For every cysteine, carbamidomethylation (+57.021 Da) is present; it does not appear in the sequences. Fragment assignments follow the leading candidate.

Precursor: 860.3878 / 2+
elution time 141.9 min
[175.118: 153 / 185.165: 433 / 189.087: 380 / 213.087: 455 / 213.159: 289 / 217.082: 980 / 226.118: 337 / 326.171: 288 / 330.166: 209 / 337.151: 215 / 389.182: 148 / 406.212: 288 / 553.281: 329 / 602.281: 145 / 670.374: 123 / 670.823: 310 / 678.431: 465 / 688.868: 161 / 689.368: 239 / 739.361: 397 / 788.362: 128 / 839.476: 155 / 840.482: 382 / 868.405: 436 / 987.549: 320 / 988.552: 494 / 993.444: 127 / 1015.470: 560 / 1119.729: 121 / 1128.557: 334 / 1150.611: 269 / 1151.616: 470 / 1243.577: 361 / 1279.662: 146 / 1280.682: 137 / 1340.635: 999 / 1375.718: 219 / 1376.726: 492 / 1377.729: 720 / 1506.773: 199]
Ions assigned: 189.087 [a2], 213.087 [int(PD)], 217.082 [b2], 326.171 [int(PDL)], 389.182 [y3-17], 406.212 [y3], 553.281 [y4], 602.281 [int(PDLFE)], 670.823 [y10(2+)], 739.361 [y5], 788.362 [int(PDLFEW)], 868.405 [y6], 1015.470 [y7], 1128.557 [y8], 1243.577 [y9], 1340.635 [y10]
Assignment: SEYPDLFEWFCVK 99%
Modifications: only the fixed ones | Calculated mass: 1718.7650 Da | Precursor error: -2.3 ppm | Share of listed intensity explained: 49% | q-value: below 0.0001 | Source protein: Protein disulfide isomerase CRELD2 (CRELD2, Q6UXH1) | Residues: 110-122 | Precursor neutral mass: 1718.761 Da | Order not shown by the fragments: S1-E2, C11-K13

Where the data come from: The sample was taken from Homo sapiens. The protease used was trypsin. Spectra from Orbitrap Fusion Lumos.